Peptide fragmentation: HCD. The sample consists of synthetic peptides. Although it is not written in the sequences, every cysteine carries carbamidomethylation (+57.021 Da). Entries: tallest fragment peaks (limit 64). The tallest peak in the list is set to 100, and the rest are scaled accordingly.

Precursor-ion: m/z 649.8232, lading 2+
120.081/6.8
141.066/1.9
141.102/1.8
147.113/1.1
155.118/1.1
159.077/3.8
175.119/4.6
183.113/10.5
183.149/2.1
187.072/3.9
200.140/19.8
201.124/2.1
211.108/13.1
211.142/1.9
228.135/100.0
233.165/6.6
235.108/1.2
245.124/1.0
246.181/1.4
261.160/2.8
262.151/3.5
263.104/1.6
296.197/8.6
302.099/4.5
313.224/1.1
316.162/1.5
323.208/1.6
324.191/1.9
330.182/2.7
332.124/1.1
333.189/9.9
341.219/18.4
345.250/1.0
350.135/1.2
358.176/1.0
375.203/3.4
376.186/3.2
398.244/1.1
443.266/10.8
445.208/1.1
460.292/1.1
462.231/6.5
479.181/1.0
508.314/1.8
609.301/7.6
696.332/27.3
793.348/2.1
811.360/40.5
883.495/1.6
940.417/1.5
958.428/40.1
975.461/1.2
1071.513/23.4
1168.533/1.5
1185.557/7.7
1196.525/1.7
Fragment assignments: y1 175.119 | y2 262.151 | y3 333.189 | y4 462.231 | y5 609.301 | y6 696.332 | y7 811.360 | y8 958.428 | y9 1071.513 | y10 1185.557 | b2 228.135 | b3 341.219 | y2-NH3 245.124 | y3-NH3 316.162 | y4-NH3 445.208 | y7-H2O 793.348 | y8-H2O 940.417 | y10-NH3 1168.533 | b2-NH3 211.108 | b3-H2O 323.208 | b3-NH3 324.191 | a2 200.140 | a3 313.224 | int. AS-H2O 141.066 | int. AS 159.077 | int. LF-CO 233.165 | int. SF 235.108 | int. LF 261.160 | int. FD 263.104 | int. FDS-H2O 332.124 | int. FDS 350.135 | int. NLF 375.203 | int. LFD 376.186 | int. DSFE 479.181 | imm(F) 120.081
Putative IDs:
1. INLFDSFEASR [99%]
Elemental formula: C58H87N15O19
Theoretical neutral mass: 1297.6303 Da
Precursor mass error: +1.2 ppm
Backbone bonds with an ion: 10 of 10
Residues whose order the peaks leave open: none